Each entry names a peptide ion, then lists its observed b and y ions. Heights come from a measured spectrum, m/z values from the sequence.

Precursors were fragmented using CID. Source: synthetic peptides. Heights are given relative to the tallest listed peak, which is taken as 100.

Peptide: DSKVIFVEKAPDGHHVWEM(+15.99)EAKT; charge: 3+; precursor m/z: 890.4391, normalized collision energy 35
[
319.198: 4 = y(3)
331.161: 6 = b(3)
345.695: 2 = b(6)++
395.229: 2 = b(7)++
430.230: 24 = b(4)
448.240: 2 = y(4)
455.702: 2 = y(7)++
459.750: 2 = b(8)++
505.237: 2 = y(8)++
543.314: 19 = b(5)
559.316: 6 = b(10)++
573.766: 7 = y(9)++
595.276: 11 = y(5)
642.296: 7 = y(10)++
665.356: 6 = b(12)++
670.806: 48 = y(11)++
690.382: 17 = b(6)
693.867: 2 = b(13)++
724.318: 7 = y(6)
728.320: 17 = y(12)++
762.396: 19 = b(14)++
776.846: 26 = y(13)++
789.451: 22 = b(7)
812.365: 56 = y(14)++
830.926: 83 = b(15)++
876.412: 19 = y(15)++
880.460: 15 = b(16)++
910.398: 26 = y(7)
918.493: 11 = b(8)
940.933: 22 = y(16)++
973.500: 11 = b(17)++
990.468: 35 = y(17)++
1009.466: 17 = y(8)
1038.021: 20 = b(18)++
1046.588: 24 = b(9)
1064.002: 100 = y(18)++
1111.539: 26 = b(19)++
1117.625: 22 = b(10)
1120.544: 98 = y(19)++
1146.525: 15 = y(9)
1170.078: 46 = y(20)++
1176.060: 50 = b(20)++
1211.578: 74 = b(21)++
1214.678: 6 = b(11)
1275.626: 4 = b(22)++
1329.705: 31 = b(12)
1340.605: 11 = y(11)
1523.785: 4 = b(14)
1552.685: 6 = y(13)
1623.722: 2 = y(14)
]

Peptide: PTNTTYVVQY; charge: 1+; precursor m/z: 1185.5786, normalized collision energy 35
[
409.208: 2 = y(3)
414.198: 23 = b(4)
508.277: 1 = y(4)
515.246: 10 = b(5)
671.340: 8 = y(5)
678.309: 50 = b(6)
772.388: 4 = y(6)
777.378: 80 = b(7)
873.435: 2 = y(7)
876.446: 100 = b(8)
987.478: 49 = y(8)
1004.505: 85 = b(9)
1088.526: 1 = y(9)
]

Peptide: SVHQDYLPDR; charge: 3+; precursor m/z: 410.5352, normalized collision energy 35
[
175.119: 2 = y(1)
194.103: 19 = y(3)++
250.645: 3 = y(4)++
290.146: 3 = y(2)
365.661: 11 = b(6)++
387.199: 100 = y(3)
422.203: 38 = b(7)++
500.283: 8 = y(4)
522.249: 3 = y(8)++
567.252: 3 = b(5)
730.315: 14 = b(6)
843.400: 7 = b(7)
]

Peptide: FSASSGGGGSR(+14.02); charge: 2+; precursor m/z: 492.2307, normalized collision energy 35
[
189.135: 6 = y(1)
235.108: 29 = b(2)
276.167: 4 = y(2)
296.146: 2 = y(7)++
306.145: 9 = b(3)
333.188: 7 = y(3)
339.662: 2 = y(8)++
375.180: 46 = y(9)++
390.210: 18 = y(4)
393.177: 24 = b(4)
418.696: 11 = y(10)++
447.231: 39 = y(5)
480.209: 31 = b(5)
504.252: 100 = y(6)
537.230: 9 = b(6)
591.284: 78 = y(7)
594.252: 3 = b(7)
651.273: 5 = b(8)
678.317: 77 = y(8)
708.295: 2 = b(9)
749.354: 78 = y(9)
795.327: 2 = b(10)
836.386: 11 = y(10)
]

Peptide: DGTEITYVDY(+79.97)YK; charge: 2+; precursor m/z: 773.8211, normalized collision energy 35
[
274.103: 3 = b(3)
310.176: 3 = y(2)
403.146: 10 = b(4)
516.230: 15 = b(5)
553.206: 12 = y(3)
572.752: 1 = y(8)++
617.278: 18 = b(6)
637.273: 3 = y(9)++
668.233: 28 = y(4)
687.797: 12 = y(10)++
716.308: 3 = y(11)++
767.301: 20 = y(5)
780.341: 2 = b(7)
879.409: 9 = b(8)
930.365: 42 = y(6)
994.436: 6 = b(9)
1031.412: 100 = y(7)
1144.496: 27 = y(8)
1237.466: 3 = b(10)
1273.539: 6 = y(9)
1400.529: 7 = b(11)
]

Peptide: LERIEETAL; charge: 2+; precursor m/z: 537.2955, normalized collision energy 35
[
203.139: 8 = y(2)
243.134: 5 = b(2)
304.187: 4 = y(3)
385.706: 4 = b(6)++
399.235: 6 = b(3)
416.232: 1 = y(7)++
433.229: 4 = y(4)
436.230: 9 = b(7)++
471.748: 100 = b(8)++
512.319: 3 = b(4)
562.272: 1 = y(5)
641.362: 11 = b(5)
675.356: 1 = y(6)
770.404: 16 = b(6)
831.457: 6 = y(7)
871.452: 20 = b(7)
942.489: 30 = b(8)
]

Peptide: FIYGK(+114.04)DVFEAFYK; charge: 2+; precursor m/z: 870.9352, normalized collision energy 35
[
261.160: 2 = b(2)
310.176: 7 = y(2)
424.223: 3 = b(3)
457.245: 9 = y(3)
481.245: 1 = b(4)
528.282: 14 = y(4)
630.817: 6 = y(9)++
657.324: 8 = y(5)
659.327: 8 = y(10)++
716.351: 1 = b(11)++
723.382: 10 = b(5)
740.859: 100 = y(11)++
797.882: 5 = b(12)++
804.393: 17 = y(6)
838.409: 5 = b(6)
903.461: 7 = y(7)
937.478: 8 = b(7)
1018.488: 20 = y(8)
1084.546: 5 = b(8)
1213.589: 7 = b(9)
1260.626: 5 = y(9)
1284.626: 6 = b(10)
1317.647: 17 = y(10)
1431.694: 8 = b(11)
1480.711: 9 = y(11)
1594.758: 3 = b(12)
]

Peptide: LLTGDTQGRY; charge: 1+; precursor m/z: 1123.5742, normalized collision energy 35
[
395.204: 1 = y(3)
523.262: 4 = y(4)
601.319: 1 = b(6)
624.310: 100 = y(5)
729.378: 2 = b(7)
739.337: 3 = y(6)
796.358: 4 = y(7)
897.406: 4 = y(8)
942.500: 33 = b(9)
1010.490: 3 = y(9)
]

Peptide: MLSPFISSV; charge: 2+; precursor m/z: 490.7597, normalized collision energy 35
[
205.118: 10 = y(2)
245.132: 12 = b(2)
292.150: 50 = y(3)
332.164: 8 = b(3)
405.234: 7 = y(4)
552.303: 1 = y(5)
576.285: 7 = b(5)
649.356: 16 = y(6)
689.369: 100 = b(6)
736.388: 4 = y(7)
776.401: 10 = b(7)
863.433: 13 = b(8)
]

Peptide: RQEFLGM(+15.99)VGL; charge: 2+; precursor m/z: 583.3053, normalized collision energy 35
[
189.123: 11 = y(2)
285.167: 2 = b(2)
288.192: 21 = y(3)
414.210: 10 = b(3)
435.227: 5 = y(4)
439.713: 20 = b(7)++
489.247: 73 = b(8)++
492.249: 28 = y(5)
517.758: 100 = b(9)++
561.278: 35 = b(4)
605.333: 10 = y(6)
674.362: 41 = b(5)
731.383: 7 = b(6)
752.401: 7 = y(7)
878.419: 55 = b(7)
881.444: 2 = y(8)
977.487: 41 = b(8)
1034.509: 9 = b(9)
]

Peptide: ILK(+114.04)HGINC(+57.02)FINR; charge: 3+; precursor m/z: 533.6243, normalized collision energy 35
[
175.119: 9 = y(1)
227.175: 11 = b(2)
235.160: 2 = b(3)++
275.161: 7 = y(4)++
289.162: 12 = y(2)
303.690: 2 = b(4)++
332.200: 5 = b(5)++
355.176: 10 = y(5)++
388.742: 29 = b(6)++
402.246: 36 = y(3)
412.198: 22 = y(6)++
445.764: 19 = b(7)++
469.313: 17 = b(3)
497.250: 19 = y(8)++
525.779: 30 = b(8)++
549.314: 43 = y(4)
565.780: 21 = y(9)++
599.313: 27 = b(9)++
606.372: 16 = b(4)
655.856: 11 = b(10)++
663.394: 7 = b(5)
686.849: 100 = y(10)++
709.345: 26 = y(5)
712.877: 9 = b(11)++
743.391: 35 = y(11)++
776.478: 15 = b(6)
823.388: 32 = y(6)
890.521: 4 = b(7)
993.493: 4 = y(8)
]

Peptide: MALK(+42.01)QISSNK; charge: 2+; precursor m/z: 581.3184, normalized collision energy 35
[
203.085: 14 = b(2)
261.156: 11 = y(2)
316.169: 16 = b(3)
348.188: 39 = y(3)
364.212: 2 = b(6)++
407.728: 1 = b(7)++
423.738: 4 = y(7)++
435.220: 78 = y(4)
451.244: 3 = b(8)++
480.280: 100 = y(8)++
486.274: 35 = b(4)
508.266: 2 = b(9)++
515.798: 22 = y(9)++
548.304: 38 = y(5)
614.333: 26 = b(5)
676.362: 64 = y(6)
727.417: 68 = b(6)
814.449: 32 = b(7)
846.468: 53 = y(7)
901.481: 16 = b(8)
959.552: 33 = y(8)
1015.524: 33 = b(9)
1030.589: 13 = y(9)
]